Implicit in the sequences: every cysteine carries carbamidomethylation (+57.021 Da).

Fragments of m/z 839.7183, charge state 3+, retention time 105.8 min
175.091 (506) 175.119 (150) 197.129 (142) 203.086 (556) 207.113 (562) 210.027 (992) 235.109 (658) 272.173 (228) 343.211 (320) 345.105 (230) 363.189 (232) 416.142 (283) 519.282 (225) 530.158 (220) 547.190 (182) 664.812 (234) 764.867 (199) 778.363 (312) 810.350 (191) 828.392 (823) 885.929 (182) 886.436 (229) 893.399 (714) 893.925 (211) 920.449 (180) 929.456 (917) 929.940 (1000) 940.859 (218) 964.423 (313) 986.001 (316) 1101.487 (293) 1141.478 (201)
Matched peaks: y18 2+ = 929.46, y9 = 893.40, b2 = 203.09, a2 = 175.09, y19 2+ = 986.00, y10 = 964.42, y8 = 778.36, y11 = 1101.49, internal ADND = 416.14, y13 2+ = 664.81, y3 = 363.19, internal DND = 345.11, y17 2+ isotope = 886.44, y5 = 519.28, b5-NH3 = 530.16, y15 2+ = 764.87, b5 = 547.19, y17 2+ = 885.93, y18-H2O 2+ = 920.45
Potential peptides:
1. MADNDISLESIVQHAN[Deamidated]GSDGVSEK: 98%
Modifications: deamidation on N16
Formula: C102H165N29O43S
Calculated monoisotopic mass: 2516.1337 Da
Precursor error: -0.2 ppm
Share of listed intensity explained: 53%
Bonds covered: 12 of 23
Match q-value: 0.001
Measured neutral mass: 2516.133 Da
Order not shown by the fragments: M1-A2, D3-D5, L8-E9, S10-I11, V12-Q13, G17-D19, G20-V21, S22-K24

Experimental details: Proteolysis: trypsin. Spectra were acquired on Q Exactive.